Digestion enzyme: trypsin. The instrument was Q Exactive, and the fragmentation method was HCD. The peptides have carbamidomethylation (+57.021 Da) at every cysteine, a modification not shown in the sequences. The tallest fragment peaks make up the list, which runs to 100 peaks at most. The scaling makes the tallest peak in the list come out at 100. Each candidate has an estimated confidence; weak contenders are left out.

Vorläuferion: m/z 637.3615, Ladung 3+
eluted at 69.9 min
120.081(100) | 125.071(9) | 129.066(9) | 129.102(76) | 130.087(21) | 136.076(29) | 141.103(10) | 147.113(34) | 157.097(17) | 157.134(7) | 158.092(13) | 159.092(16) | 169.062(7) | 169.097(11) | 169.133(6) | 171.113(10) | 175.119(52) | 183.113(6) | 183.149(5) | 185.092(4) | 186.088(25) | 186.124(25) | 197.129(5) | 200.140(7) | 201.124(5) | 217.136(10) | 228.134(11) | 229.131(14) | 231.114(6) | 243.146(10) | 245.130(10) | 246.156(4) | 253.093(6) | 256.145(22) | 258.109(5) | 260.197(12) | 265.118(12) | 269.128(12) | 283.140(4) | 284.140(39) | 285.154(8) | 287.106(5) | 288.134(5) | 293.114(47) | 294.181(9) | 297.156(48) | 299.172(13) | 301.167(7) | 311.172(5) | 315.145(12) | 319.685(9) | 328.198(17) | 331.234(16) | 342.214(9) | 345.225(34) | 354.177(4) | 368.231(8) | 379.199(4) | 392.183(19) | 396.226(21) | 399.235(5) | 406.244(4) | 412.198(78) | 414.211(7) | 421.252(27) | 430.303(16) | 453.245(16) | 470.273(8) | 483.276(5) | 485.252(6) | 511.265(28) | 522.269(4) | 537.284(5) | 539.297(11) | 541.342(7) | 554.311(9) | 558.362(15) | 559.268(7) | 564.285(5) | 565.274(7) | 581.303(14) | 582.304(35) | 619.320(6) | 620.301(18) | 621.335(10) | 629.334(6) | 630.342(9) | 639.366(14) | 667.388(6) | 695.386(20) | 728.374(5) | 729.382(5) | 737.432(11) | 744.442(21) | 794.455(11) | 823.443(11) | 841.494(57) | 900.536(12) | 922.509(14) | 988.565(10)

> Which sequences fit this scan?
VGGKPAQVGQFPWQVAIK
Match confidence: 99%

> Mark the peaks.
120.081 [Imm-F], 129.102 [a2], 130.087 [y1-NH3], 147.113 [y1], 157.097 [b2], 159.092 [Imm-W], 186.124 [a3], 243.146 [internal GGK], 260.197 [y2], 285.154 [internal QVG], 297.156 [internal PAQ], 299.172 [internal AQV], 311.172 [b7-NH3²⁺], 319.685 [b7²⁺], 331.234 [y3], 342.214 [b4], 396.226 [internal PAQV], 412.198 [internal PWQ], 414.211 [internal WQV], 421.252 [y7²⁺], 430.303 [y4], 453.245 [b10-NH3²⁺], 485.252 [internal WQVA], 511.265 [internal PWQV], 558.362 [y5], 559.268 [internal QFPW], 581.303 [internal PAQVGQ], 582.304 [internal PWQVA], 621.335 [b7-NH3], 695.386 [internal PWQVAI], 737.432 [b8], 744.442 [y6], 794.455 [b9], 841.494 [y7], 922.509 [b10], 988.565 [y8]

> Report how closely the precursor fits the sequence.
The calculated m/z equals 637.3597; accordingly, the error equals +2.8 ppm.